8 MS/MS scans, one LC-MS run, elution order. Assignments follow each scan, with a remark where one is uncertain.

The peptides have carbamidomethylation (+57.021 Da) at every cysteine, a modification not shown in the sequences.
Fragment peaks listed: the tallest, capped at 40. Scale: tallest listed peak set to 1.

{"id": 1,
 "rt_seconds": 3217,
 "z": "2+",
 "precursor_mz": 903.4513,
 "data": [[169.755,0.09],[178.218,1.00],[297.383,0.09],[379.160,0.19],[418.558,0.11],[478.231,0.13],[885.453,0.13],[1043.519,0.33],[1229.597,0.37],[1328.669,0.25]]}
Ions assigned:
ion	m/z
y10+	1229.60
y9+	1043.52
y11+	1328.67
b3+	379.16
y7+	885.45
b4+	478.23
Peptide call: TNYVVWGTGK(+114.04)EGQPR 0.90
Theoretical neutral mass: 1804.8856 Da; Error: +1.3 ppm

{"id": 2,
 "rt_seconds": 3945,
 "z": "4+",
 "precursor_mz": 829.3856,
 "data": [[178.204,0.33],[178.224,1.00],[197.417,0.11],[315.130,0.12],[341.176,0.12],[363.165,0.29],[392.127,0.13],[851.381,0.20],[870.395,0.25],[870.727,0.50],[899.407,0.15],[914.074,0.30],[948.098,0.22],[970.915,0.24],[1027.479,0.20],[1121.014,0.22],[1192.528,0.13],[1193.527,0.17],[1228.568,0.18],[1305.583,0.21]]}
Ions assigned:
ion	m/z
y23+++ isotope	870.73
y24+++	914.07
b3+	363.17
y23+++	870.40
y16++	970.92
b25+++	948.10
y8+	1027.48
y22+++	851.38
y7+	899.41
y20++	1192.53
Peptide call: YAQLVMGPAGSGK(+114.04)STYCATMVQHCEALNR 0.90
Theoretical neutral mass: 3313.5101 Da; Error: +1.0 ppm

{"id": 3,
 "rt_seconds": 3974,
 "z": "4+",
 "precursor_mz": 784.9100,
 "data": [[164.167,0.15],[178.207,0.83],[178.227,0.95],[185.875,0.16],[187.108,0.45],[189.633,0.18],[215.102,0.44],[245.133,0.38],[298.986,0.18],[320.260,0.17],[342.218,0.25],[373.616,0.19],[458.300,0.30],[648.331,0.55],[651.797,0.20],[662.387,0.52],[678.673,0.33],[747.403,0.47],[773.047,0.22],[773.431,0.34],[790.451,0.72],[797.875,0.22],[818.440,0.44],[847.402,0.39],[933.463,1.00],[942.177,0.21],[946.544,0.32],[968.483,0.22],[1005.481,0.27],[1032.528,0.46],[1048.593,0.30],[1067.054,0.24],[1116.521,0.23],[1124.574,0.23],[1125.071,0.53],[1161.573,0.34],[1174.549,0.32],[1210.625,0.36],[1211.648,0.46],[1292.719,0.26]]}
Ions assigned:
ion	m/z
y7+	790.45
b21++ isotope	1125.07
y6+	662.39
a2+	187.11
b2+	215.10
y7-NH3+	773.43
y9+	946.54
y4+	458.30
b21++	1124.57
Peptide call: DVVK(+114.04)VGAVDADKHHSLGGQYGVQGFPTIK 0.30; DVVKVGAVDADK(+114.04)HHSLGGQYGVQGFPTIK 0.30; anything else 0.40
The fragments leave the site open.

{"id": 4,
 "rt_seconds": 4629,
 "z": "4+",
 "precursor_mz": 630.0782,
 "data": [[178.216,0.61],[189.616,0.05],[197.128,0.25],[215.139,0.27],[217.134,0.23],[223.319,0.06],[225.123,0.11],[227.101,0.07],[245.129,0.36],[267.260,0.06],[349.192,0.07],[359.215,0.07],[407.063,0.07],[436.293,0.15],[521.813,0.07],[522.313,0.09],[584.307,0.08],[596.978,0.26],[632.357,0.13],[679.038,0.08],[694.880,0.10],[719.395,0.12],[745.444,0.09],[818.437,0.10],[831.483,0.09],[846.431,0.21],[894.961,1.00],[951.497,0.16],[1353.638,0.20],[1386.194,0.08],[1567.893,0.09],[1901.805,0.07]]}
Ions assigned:
ion	m/z
y14++	894.96
PF internal	245.13
a2+	215.14
y14+++	596.98
PF-CO internal	217.13
y13++	846.43
y10+	1353.64
y15++	951.50
PPLK internal	436.29
y5+	719.40
b2-H2O+	225.12
EP internal	227.10
y3+	349.19
Peptide call: EIEPFLPPLKPDYCVK(+114.04)QAMK 0.90
Theoretical neutral mass: 2516.2807 Da; Error: +1.2 ppm

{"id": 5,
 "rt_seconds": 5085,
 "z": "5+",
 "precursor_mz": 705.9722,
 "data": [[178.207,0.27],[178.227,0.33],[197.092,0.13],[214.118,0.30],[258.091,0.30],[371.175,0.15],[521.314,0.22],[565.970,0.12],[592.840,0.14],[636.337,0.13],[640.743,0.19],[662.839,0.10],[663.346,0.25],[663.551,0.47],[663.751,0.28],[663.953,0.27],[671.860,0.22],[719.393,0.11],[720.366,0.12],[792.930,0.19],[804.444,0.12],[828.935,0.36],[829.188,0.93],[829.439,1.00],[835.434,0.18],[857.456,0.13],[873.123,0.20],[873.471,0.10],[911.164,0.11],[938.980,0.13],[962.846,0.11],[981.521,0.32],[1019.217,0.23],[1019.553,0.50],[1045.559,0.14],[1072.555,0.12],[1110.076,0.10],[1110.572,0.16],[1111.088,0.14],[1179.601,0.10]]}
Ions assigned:
ion	m/z
y26+++ isotope	1019.55
y25+++	981.52
b2+	214.12
y12-NH3++	663.35
y26+++	1019.22
y12++	671.86
y9++	521.31
y13++	792.93
y18++ isotope	1110.57
PCI internal	371.18
y17++	1045.56
y11++	636.34
b2-NH3+	197.09
y27+++	1072.56
y18++	1110.08
Peptide call: VNPCIGGVILFHETLYQK(+114.04)ADDGRPFPQVIK 0.90
Theoretical neutral mass: 3524.8238 Da; Error: +0.2 ppm

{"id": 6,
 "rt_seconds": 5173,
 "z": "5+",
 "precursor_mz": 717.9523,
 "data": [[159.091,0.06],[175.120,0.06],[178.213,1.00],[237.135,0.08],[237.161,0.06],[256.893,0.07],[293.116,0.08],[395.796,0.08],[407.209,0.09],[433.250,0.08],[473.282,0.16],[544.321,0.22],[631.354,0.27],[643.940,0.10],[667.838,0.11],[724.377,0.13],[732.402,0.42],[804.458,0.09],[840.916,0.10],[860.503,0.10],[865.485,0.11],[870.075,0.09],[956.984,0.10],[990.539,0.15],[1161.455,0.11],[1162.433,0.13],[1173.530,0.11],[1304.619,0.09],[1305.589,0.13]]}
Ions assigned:
ion	m/z
y7+	732.40
y6+	631.35
y5+	544.32
y4+	473.28
b13++	724.38
b12++	667.84
b23+++	870.08
b23++	1304.62
b2+	237.14
y1+	175.12
imm W	159.09
Peptide call: VHLAEK(+114.04)GDGAELIWDKDDPSAMDFVTSAANLR 0.85; VHLAEKGDGAELIWDK(+114.04)DDPSAMDFVTSAANLR 0.05
The fragments leave the site open.
Theoretical neutral mass: 3584.7206 Da; Error: +1.3 ppm

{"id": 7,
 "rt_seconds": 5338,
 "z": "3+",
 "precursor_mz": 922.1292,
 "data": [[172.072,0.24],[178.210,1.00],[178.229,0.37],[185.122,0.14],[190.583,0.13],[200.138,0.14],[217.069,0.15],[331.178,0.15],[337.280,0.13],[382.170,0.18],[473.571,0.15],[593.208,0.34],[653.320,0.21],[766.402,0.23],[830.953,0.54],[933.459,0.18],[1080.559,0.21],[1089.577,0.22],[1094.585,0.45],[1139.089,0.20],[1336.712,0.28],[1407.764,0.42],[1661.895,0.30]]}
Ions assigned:
ion	m/z
y14++	830.95
y9+	1094.59
y11+	1407.76
y10+	1336.71
b2+	172.07
y6+	766.40
y5+	653.32
b4-NH3+	382.17
Peptide call: GNINICLM(+15.99)GDPGVAK(+114.04)SQLLSYIDR 0.90
Theoretical neutral mass: 2763.3684 Da; Error: -0.9 ppm

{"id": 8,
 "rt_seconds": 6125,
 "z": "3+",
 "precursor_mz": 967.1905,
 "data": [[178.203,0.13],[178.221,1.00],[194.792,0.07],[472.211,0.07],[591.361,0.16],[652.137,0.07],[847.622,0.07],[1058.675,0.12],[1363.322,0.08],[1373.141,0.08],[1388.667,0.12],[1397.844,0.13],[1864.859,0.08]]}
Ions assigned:
ion	m/z
y5+	591.36
y12+	1397.84
b12+	1388.67
y9+	1058.68
Peptide call: GK(+114.04)EIDFDDVAAINPELLQLLPLHPK 0.60; anything else 0.40

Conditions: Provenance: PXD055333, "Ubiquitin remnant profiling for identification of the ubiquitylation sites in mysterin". The material is from Homo sapiens. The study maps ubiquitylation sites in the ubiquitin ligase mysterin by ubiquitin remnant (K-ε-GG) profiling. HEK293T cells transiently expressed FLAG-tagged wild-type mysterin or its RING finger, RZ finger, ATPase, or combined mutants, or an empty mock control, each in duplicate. Experimental condition: strain: HEK293T; material: cells; genotype: mysterin RZ finger mutant (H4509A) overexpression; extract: K-ε-GG ubiquitin remnant peptide enrichment. The protease used was trypsin. How were the spectra acquired? On Orbitrap Fusion Lumos, using HCD.